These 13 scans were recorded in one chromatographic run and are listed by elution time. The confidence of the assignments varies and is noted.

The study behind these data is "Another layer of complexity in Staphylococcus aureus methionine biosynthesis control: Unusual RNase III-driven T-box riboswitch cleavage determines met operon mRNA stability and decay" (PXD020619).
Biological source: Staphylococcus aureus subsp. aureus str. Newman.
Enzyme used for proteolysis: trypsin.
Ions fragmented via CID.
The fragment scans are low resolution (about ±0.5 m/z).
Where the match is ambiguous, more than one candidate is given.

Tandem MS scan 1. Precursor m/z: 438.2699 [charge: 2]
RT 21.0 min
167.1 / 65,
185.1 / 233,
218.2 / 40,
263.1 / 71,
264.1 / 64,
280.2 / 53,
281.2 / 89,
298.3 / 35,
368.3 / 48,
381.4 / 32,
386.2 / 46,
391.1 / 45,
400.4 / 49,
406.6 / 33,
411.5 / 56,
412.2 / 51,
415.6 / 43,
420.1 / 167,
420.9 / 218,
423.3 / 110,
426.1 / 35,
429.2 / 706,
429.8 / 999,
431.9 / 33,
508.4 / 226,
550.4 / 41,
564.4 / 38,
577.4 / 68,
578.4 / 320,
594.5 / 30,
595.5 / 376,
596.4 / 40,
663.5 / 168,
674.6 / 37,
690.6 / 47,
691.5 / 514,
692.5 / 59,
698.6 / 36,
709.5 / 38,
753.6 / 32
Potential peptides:
1. NR(+10)SPLIR(+10) | 0.99
Error: +0.1 ppm | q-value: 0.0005
Ion assignments:
| m/z | ion |
|---|---|
| 429.2 | precursor-18(2+) |
| 691.5 | b(6) |
| 595.5 | y(5) |
| 578.4 | b(5) |
| 185.1 | y(1) |
| 508.4 | y(4) |
| 663.5 | a(6) |
| 281.2 | b(2) |
| 577.4 | y(5)-18 |
| 692.5 | b(6) 13C |
| 280.2 | y(2)-18 |
| 368.3 | b(3) |
| 550.4 | a(5) |
| 596.4 | y(5) 13C |
| 381.4 | y(6)(2+) |

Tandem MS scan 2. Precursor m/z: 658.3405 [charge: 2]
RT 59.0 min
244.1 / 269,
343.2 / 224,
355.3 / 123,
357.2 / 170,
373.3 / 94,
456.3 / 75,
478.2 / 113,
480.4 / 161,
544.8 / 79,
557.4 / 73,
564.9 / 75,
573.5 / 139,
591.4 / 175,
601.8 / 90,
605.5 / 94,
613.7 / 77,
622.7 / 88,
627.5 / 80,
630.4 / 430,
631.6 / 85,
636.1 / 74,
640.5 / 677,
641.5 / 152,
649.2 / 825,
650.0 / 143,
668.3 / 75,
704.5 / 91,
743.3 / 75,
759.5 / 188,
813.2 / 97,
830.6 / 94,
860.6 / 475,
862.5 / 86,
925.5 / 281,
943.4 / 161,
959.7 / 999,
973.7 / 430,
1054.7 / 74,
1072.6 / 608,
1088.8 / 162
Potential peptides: no reliable match

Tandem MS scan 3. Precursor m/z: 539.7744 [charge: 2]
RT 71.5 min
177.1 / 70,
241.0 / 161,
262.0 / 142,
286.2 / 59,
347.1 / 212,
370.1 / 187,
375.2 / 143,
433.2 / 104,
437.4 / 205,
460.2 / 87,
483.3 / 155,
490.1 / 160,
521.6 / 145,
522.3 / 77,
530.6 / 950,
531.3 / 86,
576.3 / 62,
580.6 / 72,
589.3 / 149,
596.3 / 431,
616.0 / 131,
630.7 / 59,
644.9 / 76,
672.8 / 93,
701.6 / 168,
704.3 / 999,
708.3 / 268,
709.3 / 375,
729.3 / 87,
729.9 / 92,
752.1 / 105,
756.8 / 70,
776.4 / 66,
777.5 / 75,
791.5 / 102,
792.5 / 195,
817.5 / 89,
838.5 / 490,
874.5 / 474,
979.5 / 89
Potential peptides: none found

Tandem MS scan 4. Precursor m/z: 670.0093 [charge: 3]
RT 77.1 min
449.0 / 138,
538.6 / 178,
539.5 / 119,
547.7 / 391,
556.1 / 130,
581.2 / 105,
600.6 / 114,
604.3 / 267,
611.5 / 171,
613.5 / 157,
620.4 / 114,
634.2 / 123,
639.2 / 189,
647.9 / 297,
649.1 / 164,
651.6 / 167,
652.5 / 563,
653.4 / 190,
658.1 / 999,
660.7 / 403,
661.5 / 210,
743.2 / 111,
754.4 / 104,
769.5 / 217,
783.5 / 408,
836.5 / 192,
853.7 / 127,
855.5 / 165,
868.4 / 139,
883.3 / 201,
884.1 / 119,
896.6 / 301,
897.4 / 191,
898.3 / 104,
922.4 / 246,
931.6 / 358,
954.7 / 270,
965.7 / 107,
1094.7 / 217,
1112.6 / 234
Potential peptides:
1. FHN(deam)GINVIGTGQTYTSGIK | 0.65
2. FHNGIN(deam)VIGTGQTYTSGIK | 0.10
The fragments leave the site open.
Ion assignments (top candidate):
| m/z | ion |
|---|---|
| 783.5 | b(7) |
| 896.6 | b(8) |
| 954.7 | y(9) |
| 1112.6 | y(11) |
| 1094.7 | y(11)-18 or b(11)-17 |
| 769.5 | y(7) |
| 897.4 | b(8) 13C |
| 611.5 | b(12)-18(2+) |
| 613.5 | y(12)(2+) |
| 449.0 | b(8)(2+) |
| 853.7 | y(17)-18(2+) |
| 620.4 | b(12)(2+) |

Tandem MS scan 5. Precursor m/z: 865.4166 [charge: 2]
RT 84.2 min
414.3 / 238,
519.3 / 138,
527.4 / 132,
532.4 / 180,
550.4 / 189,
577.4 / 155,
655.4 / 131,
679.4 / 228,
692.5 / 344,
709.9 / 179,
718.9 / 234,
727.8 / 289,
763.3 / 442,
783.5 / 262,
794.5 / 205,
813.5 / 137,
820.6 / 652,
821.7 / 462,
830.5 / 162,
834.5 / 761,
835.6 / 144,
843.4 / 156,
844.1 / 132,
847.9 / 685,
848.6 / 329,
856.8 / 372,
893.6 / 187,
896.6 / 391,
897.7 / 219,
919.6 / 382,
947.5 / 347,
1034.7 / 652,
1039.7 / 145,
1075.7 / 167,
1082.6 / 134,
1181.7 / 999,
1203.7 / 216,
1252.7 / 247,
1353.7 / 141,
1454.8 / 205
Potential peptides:
1. (cam)-INELQQLADENEEK | 0.70
Ion assignments:
| m/z | ion |
|---|---|
| 834.5 | y(7) |
| 763.3 | y(6) |
| 896.6 | b(7) |
| 856.8 | precursor-18(2+) |
| 947.5 | y(8) |
| 783.5 | b(6) |
| 414.3 | b(3) |
| 897.7 | b(7) 13C |
| 1203.7 | y(10) |
| 1454.8 | b(12) |
| 1075.7 | y(9) |
| 835.6 | y(7) 13C |
| 519.3 | y(4) |
| 1082.6 | b(9) |
| 527.4 | b(4) |
| 655.4 | b(5) |

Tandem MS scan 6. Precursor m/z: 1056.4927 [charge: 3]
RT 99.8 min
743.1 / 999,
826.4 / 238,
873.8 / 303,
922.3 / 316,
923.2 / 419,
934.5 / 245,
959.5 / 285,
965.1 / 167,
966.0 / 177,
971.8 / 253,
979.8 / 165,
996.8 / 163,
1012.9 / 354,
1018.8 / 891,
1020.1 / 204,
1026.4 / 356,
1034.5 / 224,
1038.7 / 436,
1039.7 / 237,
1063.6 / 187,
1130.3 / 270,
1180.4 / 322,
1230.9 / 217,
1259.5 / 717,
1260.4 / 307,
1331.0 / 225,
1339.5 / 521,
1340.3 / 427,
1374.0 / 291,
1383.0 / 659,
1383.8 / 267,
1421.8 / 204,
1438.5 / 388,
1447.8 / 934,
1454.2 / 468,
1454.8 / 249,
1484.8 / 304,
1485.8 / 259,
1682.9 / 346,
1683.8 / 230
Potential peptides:
1. IC(cam)ESC(cam)GTTYHLVFN(deam)PPKVEGIC(cam)DIDGGK | 0.95
Error: +4.8 ppm | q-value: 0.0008 | Protein match: Adenylate kinase (adk, P65201) | Protein positions: 129-156
Ion assignments:
| m/z | ion |
|---|---|
| 743.1 | y(14)(2+) |
| 1447.8 | y(26)(2+) |
| 1018.8 | y(27)(3+) |
| 1259.5 | y(23)(2+) |
| 1383.0 | y(25)(2+) |
| 1339.5 | y(24)(2+) |
| 1454.2 | b(25)(2+) |
| 923.2 | y(17)(2+) |
| 1180.4 | y(21)(2+) |
| 1484.8 | y(14) |
| 873.8 | y(16)(2+) |
| 1130.3 | y(20)(2+) |
| 1485.8 | y(14) 13C |
| 934.5 | y(9) |
| 1230.9 | y(22)(2+) |
| 1421.8 | b(12) |
| 1063.6 | y(10) |
| 979.8 | y(18)(2+) |

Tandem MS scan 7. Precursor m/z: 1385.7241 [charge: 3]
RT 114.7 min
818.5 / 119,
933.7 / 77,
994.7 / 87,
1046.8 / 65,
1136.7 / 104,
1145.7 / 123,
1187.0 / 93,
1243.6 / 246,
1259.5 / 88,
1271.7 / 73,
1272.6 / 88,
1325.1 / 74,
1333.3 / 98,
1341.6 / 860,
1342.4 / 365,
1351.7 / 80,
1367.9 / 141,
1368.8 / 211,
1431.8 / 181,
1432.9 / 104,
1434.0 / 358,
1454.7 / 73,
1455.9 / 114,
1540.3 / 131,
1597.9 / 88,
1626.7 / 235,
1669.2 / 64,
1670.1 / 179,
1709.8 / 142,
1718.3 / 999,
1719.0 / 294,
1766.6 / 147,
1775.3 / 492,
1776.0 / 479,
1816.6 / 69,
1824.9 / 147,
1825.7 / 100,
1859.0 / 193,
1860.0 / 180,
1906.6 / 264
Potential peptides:
1. QTIYVNPSGDNVIAPVLTGNLKPN(deam)TDSNALIDQQNTSIK isolated at M+1 | 0.40
2. QTIYVNPSGDNVIAPVLTGNLKPNTDSN(deam)ALIDQQNTSIK isolated at M+1 | 0.25
3. QTIYVNPSGDNVIAPVLTGN(deam)LKPNTDSNALIDQQNTSIK isolated at M+1 | 0.20
Protein match: Clumping factor A (clfA, Q53653) | Protein positions: 396-434
Ion assignments (top candidate):
| m/z | ion |
|---|---|
| 1718.3 | y(33)(2+) |
| 1341.6 | y(25)(2+) |
| 1775.3 | y(34)(2+) |
| 1434.0 | y(27)(2+) |
| 1906.6 | y(36)(2+) |
| 1243.6 | y(23)(2+) |
| 1626.7 | y(31)(2+) |
| 1431.8 | y(13) |
| 1670.1 | y(32)(2+) |
| 1824.9 | y(35)(2+) |
| 1766.6 | y(34)-18(2+) |
| 1540.3 | y(29)(2+) |
| 818.5 | y(7) |
| 1455.9 | b(14)-17 |
| 1136.7 | y(21)(2+) |
| 1432.9 | y(13) 13C |
| 1187.0 | y(22)(2+) |
| 1597.9 | y(30)(2+) |
| 994.7 | y(18)(2+) |
| 933.7 | y(8) |
| 1454.7 | b(14)-18 |
| 1046.8 | y(9) |

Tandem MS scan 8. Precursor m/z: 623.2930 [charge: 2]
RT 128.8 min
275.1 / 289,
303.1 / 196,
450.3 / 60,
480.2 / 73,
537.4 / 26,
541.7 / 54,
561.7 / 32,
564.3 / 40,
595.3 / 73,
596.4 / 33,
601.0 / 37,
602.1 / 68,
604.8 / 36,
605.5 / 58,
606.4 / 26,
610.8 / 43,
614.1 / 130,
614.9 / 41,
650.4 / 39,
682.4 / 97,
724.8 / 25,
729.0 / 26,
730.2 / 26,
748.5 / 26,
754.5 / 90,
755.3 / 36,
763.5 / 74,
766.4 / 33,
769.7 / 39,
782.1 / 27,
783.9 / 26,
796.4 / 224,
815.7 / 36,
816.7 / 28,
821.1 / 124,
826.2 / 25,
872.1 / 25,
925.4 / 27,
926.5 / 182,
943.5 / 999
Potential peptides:
1. (+26)-YLFNSDFGEK | 0.65
Ion assignments:
| m/z | ion |
|---|---|
| 943.5 | y(8) |
| 275.1 | a(2) |
| 796.4 | y(7) |
| 303.1 | b(2) |
| 614.1 | precursor-18(2+) |
| 682.4 | y(6) |
| 595.3 | y(5) |
| 480.2 | y(4) |
| 450.3 | b(3) |
| 564.3 | b(4) |
| 596.4 | y(5) 13C |
| 766.4 | b(6) |
| 925.4 | y(8)-18 |

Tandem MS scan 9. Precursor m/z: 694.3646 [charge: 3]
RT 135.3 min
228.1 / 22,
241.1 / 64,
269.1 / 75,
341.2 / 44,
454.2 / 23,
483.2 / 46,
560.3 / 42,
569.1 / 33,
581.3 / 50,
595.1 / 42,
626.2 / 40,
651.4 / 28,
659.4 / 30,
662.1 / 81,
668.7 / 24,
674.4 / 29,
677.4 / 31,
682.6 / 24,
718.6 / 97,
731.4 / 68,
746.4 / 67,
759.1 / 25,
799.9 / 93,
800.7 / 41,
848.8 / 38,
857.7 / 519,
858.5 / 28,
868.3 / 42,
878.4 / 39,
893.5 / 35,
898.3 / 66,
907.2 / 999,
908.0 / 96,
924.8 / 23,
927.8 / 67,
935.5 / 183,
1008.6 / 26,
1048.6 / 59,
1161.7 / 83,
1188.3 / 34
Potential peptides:
1. (+26)-ELVDYLADKDFSVNVISK | 0.85
Error: -0.4 ppm | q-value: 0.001 | Protein match: Glucose-6-phosphate isomerase (pgi, A6QFH3) | Protein positions: 122-139
Ion assignments:
| m/z | ion |
|---|---|
| 907.2 | y(16)(2+) |
| 857.7 | y(15)(2+) |
| 718.6 | y(13)(2+) |
| 799.9 | y(14)(2+) |
| 662.1 | y(12)(2+) |
| 269.1 | b(2) |
| 731.4 | a(6) |
| 746.4 | y(7) |
| 241.1 | a(2) |
| 483.2 | b(4) |
| 595.1 | b(10)(2+) |
| 560.3 | y(5) |
| 893.5 | y(8) |
| 569.1 | y(10)(2+) |
| 659.4 | y(6) |
| 1008.6 | y(9) |
| 924.8 | b(16)(2+) |

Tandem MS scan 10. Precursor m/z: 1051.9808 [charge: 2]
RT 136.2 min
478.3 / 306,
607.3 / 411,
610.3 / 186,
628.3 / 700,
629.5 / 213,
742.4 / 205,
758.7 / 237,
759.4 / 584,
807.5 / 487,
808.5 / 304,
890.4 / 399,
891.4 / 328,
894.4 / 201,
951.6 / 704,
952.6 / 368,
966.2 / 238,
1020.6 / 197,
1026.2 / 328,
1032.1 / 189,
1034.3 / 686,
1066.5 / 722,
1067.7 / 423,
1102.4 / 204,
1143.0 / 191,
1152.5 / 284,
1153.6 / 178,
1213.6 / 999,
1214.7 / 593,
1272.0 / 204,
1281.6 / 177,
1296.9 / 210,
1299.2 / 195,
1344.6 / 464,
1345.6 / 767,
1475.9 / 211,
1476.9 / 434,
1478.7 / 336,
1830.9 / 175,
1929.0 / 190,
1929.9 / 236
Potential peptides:
1. (cam)-VLDNEMMFDGSSIEGFVR | 0.65
Ion assignments:
| m/z | ion |
|---|---|
| 1213.6 | y(11) |
| 1066.5 | y(10) |
| 951.6 | y(9) |
| 628.3 | b(5) |
| 1214.7 | y(11) 13C |
| 759.4 | b(6) |
| 807.5 | y(7) |
| 1344.6 | y(12) |
| 1067.7 | y(10) 13C |
| 607.3 | y(5) |
| 890.4 | b(7) |
| 952.6 | y(9) 13C |
| 1478.7 | b(13)-18 |
| 478.3 | y(4) |
| 808.5 | y(7) 13C |
| 1152.5 | b(9) |
| 742.4 | b(6)-17 |
| 894.4 | y(8) |
| 1020.6 | b(8)-17 |
| 1929.0 | b(17) |
| 610.3 | b(5)-18 |
| 1153.6 | b(9) 13C |

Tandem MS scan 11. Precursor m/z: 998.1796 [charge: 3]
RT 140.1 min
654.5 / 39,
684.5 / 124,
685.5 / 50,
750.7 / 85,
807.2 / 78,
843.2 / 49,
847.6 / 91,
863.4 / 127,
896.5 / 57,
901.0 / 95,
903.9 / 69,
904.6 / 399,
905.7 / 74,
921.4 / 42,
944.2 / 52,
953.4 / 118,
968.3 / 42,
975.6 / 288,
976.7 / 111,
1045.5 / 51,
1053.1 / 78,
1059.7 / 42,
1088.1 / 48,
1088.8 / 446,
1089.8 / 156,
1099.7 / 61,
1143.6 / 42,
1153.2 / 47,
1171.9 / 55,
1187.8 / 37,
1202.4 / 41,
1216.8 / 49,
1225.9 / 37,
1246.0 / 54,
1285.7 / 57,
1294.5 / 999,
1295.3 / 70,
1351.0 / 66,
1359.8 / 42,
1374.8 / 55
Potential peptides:
1. EYIPSVEAGLKDAMEN(deam)GVLAGYPLIDVK | 0.85
Error: +0.6 ppm | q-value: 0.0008 | Protein match: Elongation factor G (fusA, A6QEJ9) | Protein positions: 536-563
Ion assignments:
| m/z | ion |
|---|---|
| 1294.5 | y(25)(2+) |
| 1088.8 | y(10) |
| 904.6 | y(8) |
| 975.6 | y(9) |
| 1089.8 | y(10) 13C |
| 863.4 | y(25)(3+) |
| 684.5 | y(6) |
| 953.4 | b(18)(2+) |
| 976.7 | y(9) 13C |
| 901.0 | y(26)(3+) |
| 847.6 | y(7) |
| 905.7 | y(8) 13C |
| 1351.0 | y(26)(2+) |
| 685.5 | y(6) 13C |
| 1088.1 | y(21)(2+) |
| 1359.8 | y(13) |
| 1059.7 | b(10) |
| 1202.4 | y(23)(2+) |

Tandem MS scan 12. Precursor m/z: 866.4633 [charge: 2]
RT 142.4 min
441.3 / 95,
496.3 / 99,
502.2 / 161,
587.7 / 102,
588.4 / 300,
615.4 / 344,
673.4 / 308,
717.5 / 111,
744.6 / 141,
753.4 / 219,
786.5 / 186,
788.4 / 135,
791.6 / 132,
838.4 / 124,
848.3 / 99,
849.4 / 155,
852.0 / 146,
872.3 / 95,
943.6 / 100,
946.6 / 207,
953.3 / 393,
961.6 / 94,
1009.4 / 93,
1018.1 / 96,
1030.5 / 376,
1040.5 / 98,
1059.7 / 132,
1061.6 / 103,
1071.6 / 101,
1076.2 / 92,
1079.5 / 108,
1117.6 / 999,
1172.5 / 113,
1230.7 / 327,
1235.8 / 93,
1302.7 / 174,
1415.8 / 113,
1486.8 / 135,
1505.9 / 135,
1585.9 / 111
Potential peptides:
1. (+26)-SIFQISDEINELAVK | 0.85
Error: +1.7 ppm | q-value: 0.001 | Protein match: Dihydrolipoyllysine-residue acetyltransferase component of pyruvate dehydrogenase complex (pdhC, Q59821) | Protein positions: 316-330
Ion assignments:
| m/z | ion |
|---|---|
| 1117.6 | y(10) |
| 1030.5 | y(9) |
| 615.4 | b(5) |
| 1230.7 | y(11) |
| 673.4 | y(6) |
| 753.4 | y(13)(2+) |
| 946.6 | b(8) |
| 786.5 | y(7) |
| 1302.7 | b(11) |
| 502.2 | b(4) |
| 744.6 | y(13)-18(2+) |
| 1486.8 | b(13) |
| 1505.9 | y(13) |
| 1059.7 | b(9) |
| 1415.8 | b(12) |
| 1585.9 | b(14) |

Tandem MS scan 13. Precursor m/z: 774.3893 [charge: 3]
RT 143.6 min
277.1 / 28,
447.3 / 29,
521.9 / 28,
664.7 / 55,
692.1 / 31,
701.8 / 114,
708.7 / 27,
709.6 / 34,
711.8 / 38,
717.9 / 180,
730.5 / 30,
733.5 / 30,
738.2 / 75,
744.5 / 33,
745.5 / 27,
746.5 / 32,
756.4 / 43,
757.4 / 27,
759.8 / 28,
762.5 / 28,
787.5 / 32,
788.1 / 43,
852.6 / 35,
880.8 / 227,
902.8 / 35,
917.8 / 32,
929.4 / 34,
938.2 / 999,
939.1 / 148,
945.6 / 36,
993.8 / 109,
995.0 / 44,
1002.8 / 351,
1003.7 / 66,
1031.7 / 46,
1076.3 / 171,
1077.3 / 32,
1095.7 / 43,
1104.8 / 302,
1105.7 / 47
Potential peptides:
1. LGFEN(deam)GEVFREPLVEFFYK | 0.70
Ion assignments:
| m/z | ion |
|---|---|
| 938.2 | y(15)(2+) |
| 1002.8 | y(16)(2+) |
| 1104.8 | y(18)(2+) |
| 880.8 | y(14)(2+) |
| 717.9 | y(17)(3+) |
| 1076.3 | y(17)(2+) |
| 993.8 | y(16)-18(2+) |
| 738.2 | y(11)(2+) |
| 945.6 | y(7) |
| 787.5 | y(12)(2+) |
| 733.5 | y(5) |
| 447.3 | b(4) |
| 521.9 | y(8)(2+) |